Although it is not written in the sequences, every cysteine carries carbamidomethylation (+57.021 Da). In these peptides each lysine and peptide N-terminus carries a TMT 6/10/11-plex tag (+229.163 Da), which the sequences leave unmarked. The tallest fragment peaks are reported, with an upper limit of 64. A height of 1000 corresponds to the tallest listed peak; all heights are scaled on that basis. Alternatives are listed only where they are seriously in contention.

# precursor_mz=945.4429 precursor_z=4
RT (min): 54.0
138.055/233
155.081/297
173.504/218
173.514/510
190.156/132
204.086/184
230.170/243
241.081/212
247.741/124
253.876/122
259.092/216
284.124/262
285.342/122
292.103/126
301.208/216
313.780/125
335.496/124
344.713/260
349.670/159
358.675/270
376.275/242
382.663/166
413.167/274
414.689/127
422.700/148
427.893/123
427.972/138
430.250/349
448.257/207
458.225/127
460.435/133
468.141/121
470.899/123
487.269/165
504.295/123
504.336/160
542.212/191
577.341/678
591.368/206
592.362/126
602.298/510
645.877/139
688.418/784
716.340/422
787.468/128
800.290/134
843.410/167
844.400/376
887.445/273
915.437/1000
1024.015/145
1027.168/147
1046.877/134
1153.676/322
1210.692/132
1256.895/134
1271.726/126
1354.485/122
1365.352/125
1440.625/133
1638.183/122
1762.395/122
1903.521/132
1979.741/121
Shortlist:
1) AEGN(deam)NQAPGEEEEEEEEATNTHPPASLPSQK | 85%
Chemical formula: C151[13C]8H246N40[15N]2O64
Calculated monoisotopic mass: 3777.7495 Da
Share of listed intensity explained: 57%
Backbone bonds with an ion: 13 of 30
Protein: Chromogranin-A (CHGA, P10645)
Residues: 163-193
Taxon: Homo sapiens
Neutral mass: 3777.742 Da
Stretches of unproven order: P8-T21, P23-L27
Ion assignments: 155.081 internal-PG | 230.170 whole tag | 241.081 internal-EE-H2O | 259.092 internal-EE | 284.124 internal-PGE | 301.208 b1 | 344.713 y4^2+ | 376.275 y1 | 413.167 internal-PGEE | 430.250 b2 | 487.269 b3 | 504.336 y2 | 542.212 internal-PGEEE | 577.341 y9^2+ | 591.368 y3 | 592.362 y3 M+1 | 602.298 b4 | 645.877 y10^2+ | 688.418 y4 | 716.340 b5 | 844.400 b6 | 887.445 a7 | 915.437 b7 | 1024.015 y17-H2O^2+ | 1153.676 y9

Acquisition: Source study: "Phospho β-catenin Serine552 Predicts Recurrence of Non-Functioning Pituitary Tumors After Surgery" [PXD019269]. The biological material was derived from Homo sapiens. Sample conditions: material: pituitary tumour tissue; clinical group: non-functioning pituitary tumour; extract: TiO2 phosphopeptide enrichment; tmt channels: non-invasive/non-recurrent (126), invasive (127, 129), recurrent (130); fraction: bRPLC fraction 4. Protein cleavage by trypsin. These are HCD spectra acquired on LTQ Orbitrap.